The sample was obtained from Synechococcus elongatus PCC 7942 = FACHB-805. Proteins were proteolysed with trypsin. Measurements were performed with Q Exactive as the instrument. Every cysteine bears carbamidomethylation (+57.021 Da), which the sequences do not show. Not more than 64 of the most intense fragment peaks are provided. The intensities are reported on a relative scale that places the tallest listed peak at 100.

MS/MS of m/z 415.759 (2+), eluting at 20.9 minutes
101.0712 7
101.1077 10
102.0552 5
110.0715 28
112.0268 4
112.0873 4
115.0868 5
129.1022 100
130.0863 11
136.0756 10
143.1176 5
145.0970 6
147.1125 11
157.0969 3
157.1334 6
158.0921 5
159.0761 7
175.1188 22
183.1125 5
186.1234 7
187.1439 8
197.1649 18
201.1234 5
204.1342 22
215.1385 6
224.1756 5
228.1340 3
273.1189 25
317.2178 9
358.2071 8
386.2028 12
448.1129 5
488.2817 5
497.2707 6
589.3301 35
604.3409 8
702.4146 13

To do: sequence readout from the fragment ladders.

Since the precursor at m/z 415.759 has charge 2+, its neutral mass is 829.503 Da.

The y series goes from the C-terminus, and its starting value is water plus a proton (19.018):
y1 147.1125: +128.0947 = K
y2 204.1342: +57.0217 = G
y3 317.2178: +113.0836 = L/I
y5 488.2817: +171.0639 = possibly G + N
y6 589.3301: +101.0484 = T
y7 702.4146: +113.0845 = L/I
From the final y ion to the whole peptide (MH+): 128.10 = K

From these steps alone: KLT[171.0639]LGK. Mass does not tell L from I, so L stands for either.

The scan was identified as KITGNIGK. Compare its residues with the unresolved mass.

171.0639 = GN (calculated 171.064)
Total: 829.502 Da calculated, 829.503 Da from the precursor.

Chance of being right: 0.99
Peaks accounted for: 101.1077 -> a1; 129.1022 -> y1-H2O; 130.0863 -> y1-NH3; 147.1125 -> y1; 186.1234 -> y2-H2O; 204.1342 -> y2; 224.1756 -> b2-H2O; 273.1189 -> internal-TGN; 317.2178 -> y3; 386.2028 -> internal-ITGN; 488.2817 -> y5; 497.2707 -> b5-NH3; 589.3301 -> y6; 702.4146 -> y7